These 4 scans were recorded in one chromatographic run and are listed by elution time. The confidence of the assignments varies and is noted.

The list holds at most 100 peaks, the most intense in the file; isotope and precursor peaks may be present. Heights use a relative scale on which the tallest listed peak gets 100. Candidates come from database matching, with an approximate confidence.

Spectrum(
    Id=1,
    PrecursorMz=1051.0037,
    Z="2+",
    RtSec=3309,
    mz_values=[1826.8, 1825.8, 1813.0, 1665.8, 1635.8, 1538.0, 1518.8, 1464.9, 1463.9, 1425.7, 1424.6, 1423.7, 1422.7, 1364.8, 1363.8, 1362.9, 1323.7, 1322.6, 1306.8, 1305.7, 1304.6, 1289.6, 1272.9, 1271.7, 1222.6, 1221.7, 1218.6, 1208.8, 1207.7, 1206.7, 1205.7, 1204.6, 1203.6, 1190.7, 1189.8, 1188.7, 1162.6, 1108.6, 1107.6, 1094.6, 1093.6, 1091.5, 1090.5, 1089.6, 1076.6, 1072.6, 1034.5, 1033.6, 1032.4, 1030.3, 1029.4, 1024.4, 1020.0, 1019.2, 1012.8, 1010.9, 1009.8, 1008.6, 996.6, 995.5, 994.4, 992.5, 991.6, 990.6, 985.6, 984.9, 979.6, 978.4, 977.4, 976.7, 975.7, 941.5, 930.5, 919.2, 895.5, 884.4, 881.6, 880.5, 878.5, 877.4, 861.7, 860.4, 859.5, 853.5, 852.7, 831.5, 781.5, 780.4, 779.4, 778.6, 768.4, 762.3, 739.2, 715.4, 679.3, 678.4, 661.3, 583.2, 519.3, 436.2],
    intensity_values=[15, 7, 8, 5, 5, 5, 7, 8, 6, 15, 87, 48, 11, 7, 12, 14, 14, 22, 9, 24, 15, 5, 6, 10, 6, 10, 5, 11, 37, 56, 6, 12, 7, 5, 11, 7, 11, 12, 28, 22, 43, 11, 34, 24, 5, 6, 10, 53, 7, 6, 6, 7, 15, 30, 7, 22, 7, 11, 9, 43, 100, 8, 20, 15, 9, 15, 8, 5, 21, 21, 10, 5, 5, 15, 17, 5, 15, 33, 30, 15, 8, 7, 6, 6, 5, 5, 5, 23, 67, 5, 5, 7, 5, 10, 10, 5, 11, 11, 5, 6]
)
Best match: TYDSGNTGVLVNTPVM[+15.9949]FRN
Match confidence: high, 99%
Other candidates: none
Mods: oxidation on M16
Specificity: one end was not made by the enzyme
Residues whose order the peaks leave open: T1-Y2, S4-N6, G8-V9, P14-V15, R18-N19
Interpreted peaks: [(436.2, "y3"), (583.2, "y4"), (779.4, "y6"), (880.5, "y7"), (994.4, "y8"), (1093.6, "y9"), (1206.7, "y10"), (1362.9, "y12"), (1463.9, "y13"), (861.7, "y16^2"), (919.2, "y17^2"), (739.2, "b7"), (895.5, "b9"), (1008.6, "b10"), (1107.6, "b11"), (1221.7, "b12"), (1322.6, "b13"), (1518.8, "b15"), (1665.8, "b16"), (1813.0, "b17"), (1076.6, "y9-17"), (1188.7, "y10-18"), (877.4, "b9-18"), (878.5, "b9-17"), (990.6, "b10-18"), (1089.6, "b11-18"), (1090.5, "b11-17"), (1203.6, "b12-18"), (1204.6, "b12-17"), (1304.6, "b13-18"), (768.4, "a8"), (991.6, "y18-18^2 or b10-17"), (1305.7, "y11 or b13-17"), (780.4, "y6 isotope"), (881.6, "y7 isotope"), (995.5, "y8 isotope"), (1091.5, "b11-17 isotope"), (1094.6, "y9 isotope"), (1108.6, "b11 isotope"), (1205.7, "b12-17 isotope"), (1207.7, "y10 isotope"), (1222.6, "b12 isotope"), (1323.7, "b13 isotope"), (1363.8, "y12 isotope")]

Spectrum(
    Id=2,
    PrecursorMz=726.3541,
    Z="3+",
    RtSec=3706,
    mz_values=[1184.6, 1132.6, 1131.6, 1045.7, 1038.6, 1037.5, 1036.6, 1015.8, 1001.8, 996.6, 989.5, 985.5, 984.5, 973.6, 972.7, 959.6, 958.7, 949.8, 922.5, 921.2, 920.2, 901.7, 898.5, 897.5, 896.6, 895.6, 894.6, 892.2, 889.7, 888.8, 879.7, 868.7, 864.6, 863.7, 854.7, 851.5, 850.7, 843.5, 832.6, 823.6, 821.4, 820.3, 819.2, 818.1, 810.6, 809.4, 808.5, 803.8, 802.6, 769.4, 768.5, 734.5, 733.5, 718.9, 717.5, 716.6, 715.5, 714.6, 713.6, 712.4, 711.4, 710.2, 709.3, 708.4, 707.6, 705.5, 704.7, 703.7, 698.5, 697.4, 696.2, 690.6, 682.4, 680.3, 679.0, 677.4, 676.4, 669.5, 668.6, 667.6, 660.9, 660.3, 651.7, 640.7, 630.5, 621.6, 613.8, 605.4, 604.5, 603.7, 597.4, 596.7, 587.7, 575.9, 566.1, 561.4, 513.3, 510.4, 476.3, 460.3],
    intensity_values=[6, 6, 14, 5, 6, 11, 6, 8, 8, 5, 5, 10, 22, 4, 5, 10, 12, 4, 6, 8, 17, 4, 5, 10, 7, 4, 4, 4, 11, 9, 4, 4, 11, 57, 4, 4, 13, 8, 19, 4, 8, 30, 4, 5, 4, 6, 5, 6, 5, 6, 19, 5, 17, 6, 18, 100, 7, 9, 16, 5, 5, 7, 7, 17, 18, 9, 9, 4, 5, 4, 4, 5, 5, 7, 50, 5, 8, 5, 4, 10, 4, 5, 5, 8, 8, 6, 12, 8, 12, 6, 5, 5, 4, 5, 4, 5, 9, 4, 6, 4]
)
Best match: GDKVLGYSPQFSEYETDIK via the M+1 peak
Match confidence: high, 99%
Other candidates: none
Mods: none
Residues whose order the peaks leave open: G1-L5, G6-Y7, P9-Q10, Y14-E15, T16-K19
Interpreted peaks: [(476.3, "y4"), (768.5, "y6"), (897.5, "y7"), (984.5, "y8"), (1131.6, "y9"), (679.0, "y11^2"), (832.6, "y14^2"), (513.3, "b5"), (733.5, "b7"), (820.3, "b8"), (640.7, "b12^2"), (734.5, "b7 isotope"), (769.4, "y6 isotope"), (821.4, "b8 isotope"), (898.5, "y7 isotope"), (985.5, "y8 isotope"), (1132.6, "y9 isotope")]

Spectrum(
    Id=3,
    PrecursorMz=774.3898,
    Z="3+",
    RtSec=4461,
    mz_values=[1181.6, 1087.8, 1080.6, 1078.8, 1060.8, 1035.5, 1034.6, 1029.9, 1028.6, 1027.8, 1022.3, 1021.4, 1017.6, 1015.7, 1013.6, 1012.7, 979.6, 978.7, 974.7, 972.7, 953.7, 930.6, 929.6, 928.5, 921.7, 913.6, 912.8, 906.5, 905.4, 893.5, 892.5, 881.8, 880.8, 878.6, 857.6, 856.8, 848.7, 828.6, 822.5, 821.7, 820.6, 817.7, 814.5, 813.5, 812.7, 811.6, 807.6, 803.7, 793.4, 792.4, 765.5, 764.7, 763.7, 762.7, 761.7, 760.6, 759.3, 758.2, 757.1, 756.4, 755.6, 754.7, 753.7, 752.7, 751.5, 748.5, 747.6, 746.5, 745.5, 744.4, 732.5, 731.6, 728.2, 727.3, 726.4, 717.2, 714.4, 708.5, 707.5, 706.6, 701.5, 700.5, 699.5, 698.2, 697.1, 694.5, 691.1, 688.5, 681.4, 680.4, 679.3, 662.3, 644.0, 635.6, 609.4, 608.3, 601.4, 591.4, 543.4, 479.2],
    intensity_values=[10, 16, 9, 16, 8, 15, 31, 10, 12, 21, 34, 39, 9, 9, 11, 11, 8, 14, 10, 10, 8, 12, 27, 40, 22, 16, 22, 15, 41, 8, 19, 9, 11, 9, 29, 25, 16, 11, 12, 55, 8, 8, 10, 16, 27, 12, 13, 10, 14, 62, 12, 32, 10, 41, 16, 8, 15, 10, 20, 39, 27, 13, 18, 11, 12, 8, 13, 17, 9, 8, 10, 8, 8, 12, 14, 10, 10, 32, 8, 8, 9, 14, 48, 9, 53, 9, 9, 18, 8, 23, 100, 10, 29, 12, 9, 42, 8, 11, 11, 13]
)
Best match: SLKDVGVDNPNFELLAENSMK via the M+1 peak
Match confidence: fairly high, 90%
Other candidates: SLKDVGVDNPNFELLAENAM[+15.9949]K via the M+1 peak (very low, 10%)
Mods: none
Residues whose order the peaks leave open: S1-L2, K3-V5, G6-V7, D8-N9, P10-N11, S19-K21
Interpreted peaks under the best match: [(479.2, "y4"), (608.3, "y5"), (679.3, "y6"), (792.4, "y7"), (905.4, "y8"), (1034.6, "y9"), (1181.6, "y10"), (591.4, "y10^2"), (697.1, "y12^2"), (811.6, "y14^2"), (1060.8, "y19^2"), (543.4, "b5"), (699.5, "b7"), (928.5, "b9"), (644.0, "b12^2"), (708.5, "b13^2"), (764.7, "b14^2"), (821.7, "b15^2"), (921.7, "b17^2"), (978.7, "b18^2"), (662.3, "y6-17"), (1017.6, "y9-17"), (609.4, "y5 isotope"), (680.4, "y6 isotope"), (700.5, "b7 isotope"), (793.4, "y7 isotope"), (906.5, "y8 isotope"), (929.6, "b9 isotope"), (1035.5, "y9 isotope")]

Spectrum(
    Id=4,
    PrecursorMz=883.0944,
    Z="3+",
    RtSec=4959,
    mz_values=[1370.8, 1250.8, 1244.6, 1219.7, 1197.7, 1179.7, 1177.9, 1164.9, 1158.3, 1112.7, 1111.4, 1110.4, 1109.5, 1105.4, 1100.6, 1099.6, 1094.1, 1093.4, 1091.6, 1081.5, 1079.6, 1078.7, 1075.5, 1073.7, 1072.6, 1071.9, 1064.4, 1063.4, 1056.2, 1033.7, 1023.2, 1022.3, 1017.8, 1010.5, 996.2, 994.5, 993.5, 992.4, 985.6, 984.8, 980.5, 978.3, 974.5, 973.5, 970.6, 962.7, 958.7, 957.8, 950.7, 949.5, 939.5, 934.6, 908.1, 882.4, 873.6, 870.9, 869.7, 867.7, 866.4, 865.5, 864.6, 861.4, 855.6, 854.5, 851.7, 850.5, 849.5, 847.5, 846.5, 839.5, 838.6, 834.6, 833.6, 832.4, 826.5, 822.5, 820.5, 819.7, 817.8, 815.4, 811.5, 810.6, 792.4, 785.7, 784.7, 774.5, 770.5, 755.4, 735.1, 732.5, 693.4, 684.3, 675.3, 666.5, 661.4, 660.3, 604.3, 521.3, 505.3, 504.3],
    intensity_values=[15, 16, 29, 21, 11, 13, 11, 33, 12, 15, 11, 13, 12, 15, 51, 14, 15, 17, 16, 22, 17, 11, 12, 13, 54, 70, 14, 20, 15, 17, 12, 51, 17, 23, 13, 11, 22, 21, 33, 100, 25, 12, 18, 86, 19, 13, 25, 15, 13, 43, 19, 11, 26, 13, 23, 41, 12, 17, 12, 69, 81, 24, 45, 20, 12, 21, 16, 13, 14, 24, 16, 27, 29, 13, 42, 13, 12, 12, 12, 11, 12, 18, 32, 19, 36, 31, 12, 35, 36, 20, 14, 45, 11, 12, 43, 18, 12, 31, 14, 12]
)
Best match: YIGAYAAEMNGLDVVVFTAGVGEN[+0.9840]GK via the M+1 peak
Match confidence: medium, 65%
Other candidates: anything else (very low, 35%)
Interpreted peaks: [(505.3, "y5"), (604.3, "y6"), (661.4, "y7"), (732.5, "y8"), (980.5, "y10"), (1079.6, "y11"), (735.1, "b14^2"), (784.7, "b15^2"), (993.5, "b19^2"), (1022.3, "b20^2"), (1071.9, "b21^2"), (1164.9, "b23^2"), (1250.8, "b25^2")]

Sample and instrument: Species sampled: Clostridioides difficile 630. Conditions of this sample: strain: 630Δerm; material: cells; extract: cytosolic protein fraction; medium: brain heart infusion (BHI) complex medium; time: late exponential phase; internal standard: 15N-labelled cells grown on 15N-CDCM. Protease used: trypsin. Tandem mass spectra were obtained on LTQ Orbitrap Velos by means of CID fragmentation. Fragment m/z values are accurate only to about 0.5.